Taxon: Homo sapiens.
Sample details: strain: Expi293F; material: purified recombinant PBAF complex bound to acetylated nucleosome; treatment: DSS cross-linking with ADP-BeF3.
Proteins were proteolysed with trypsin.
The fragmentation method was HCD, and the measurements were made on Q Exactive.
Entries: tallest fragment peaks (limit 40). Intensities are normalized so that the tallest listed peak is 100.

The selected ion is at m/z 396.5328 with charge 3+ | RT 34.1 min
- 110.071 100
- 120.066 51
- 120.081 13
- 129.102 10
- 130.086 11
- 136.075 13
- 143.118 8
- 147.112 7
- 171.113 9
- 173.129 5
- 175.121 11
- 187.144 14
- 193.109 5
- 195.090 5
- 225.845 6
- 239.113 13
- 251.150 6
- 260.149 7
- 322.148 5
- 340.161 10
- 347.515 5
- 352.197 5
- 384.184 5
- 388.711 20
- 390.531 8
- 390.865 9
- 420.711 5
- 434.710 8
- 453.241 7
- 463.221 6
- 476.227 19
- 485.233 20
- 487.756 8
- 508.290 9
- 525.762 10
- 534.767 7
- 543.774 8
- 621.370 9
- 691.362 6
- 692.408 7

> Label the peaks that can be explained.
120.066,y1
543.774,y9++
340.161,b3
453.241,b4
434.710,b7++
485.233,b8++
534.767,b9++
322.148,b3-H2O
476.227,b8-H2O++
525.762,b9-H2O++
390.531,precursor-H2O+++
239.113,TH internal
251.150,HL internal
352.197,THL internal
110.071,imm. H
120.081,imm. F
390.865,precursor-H2O+++ isotope

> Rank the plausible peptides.
1. TTHLMFHTVT | 0.99

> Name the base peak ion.
m/z 110.071 is imm. H: the immonium ion of histidine.

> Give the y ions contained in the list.
y1 and y9.

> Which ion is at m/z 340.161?
The ion b3 accounts for m/z 340.161: the first 3 residues (TTH), charge 1+.

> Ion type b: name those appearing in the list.
b3, b4, b7, b8 and b9.